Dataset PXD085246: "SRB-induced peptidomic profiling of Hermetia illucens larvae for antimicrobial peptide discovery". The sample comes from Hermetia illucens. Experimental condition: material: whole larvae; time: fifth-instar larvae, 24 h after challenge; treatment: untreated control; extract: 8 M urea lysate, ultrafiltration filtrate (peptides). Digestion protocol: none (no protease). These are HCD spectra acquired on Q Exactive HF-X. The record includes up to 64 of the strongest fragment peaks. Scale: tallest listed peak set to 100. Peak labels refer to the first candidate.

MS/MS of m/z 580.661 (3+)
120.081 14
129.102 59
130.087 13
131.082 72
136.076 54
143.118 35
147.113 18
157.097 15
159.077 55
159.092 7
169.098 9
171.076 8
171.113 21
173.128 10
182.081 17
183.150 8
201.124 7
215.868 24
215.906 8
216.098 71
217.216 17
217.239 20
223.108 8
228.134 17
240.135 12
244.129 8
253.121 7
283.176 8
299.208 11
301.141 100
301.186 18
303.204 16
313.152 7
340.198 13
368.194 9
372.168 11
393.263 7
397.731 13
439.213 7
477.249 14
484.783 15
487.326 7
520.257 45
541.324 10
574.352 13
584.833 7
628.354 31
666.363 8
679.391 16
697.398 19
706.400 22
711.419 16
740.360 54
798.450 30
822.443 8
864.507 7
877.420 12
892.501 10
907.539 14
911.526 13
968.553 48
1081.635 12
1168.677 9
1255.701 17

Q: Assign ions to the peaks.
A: {"y1-18": 129.10, "y1-17": 130.09, "a2": 131.08, "internal-GL-28": 143.12, "y1": 147.11, "internal-GV": 157.10, "b2": 159.08, "internal-GL": 171.11, "internal-SL-28": 173.13, "internal-SL": 201.12, "b3": 216.10, "internal-GLG": 228.13, "internal-GVS": 244.13, "y3": 303.20, "b5-18": 368.19, "y10^2": 484.78, "y5": 487.33, "y11^2": 541.32, "y6": 574.35, "y12^2": 584.83, "y13^2": 628.35, "y15-18^2": 697.40, "y15^2": 706.40, "y7": 711.42, "y8": 798.45, "y9": 911.53, "y10": 968.55, "y11": 1081.64, "y12": 1168.68, "y13": 1255.70}

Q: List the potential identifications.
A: SAGLGVSSLGLSHSAIGVK
Confidence: near certain
Other contenders: none in contention

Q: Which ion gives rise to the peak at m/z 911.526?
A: m/z 911.526 = y9; the last 9 residues (LSHSAIGVK), charge 1+.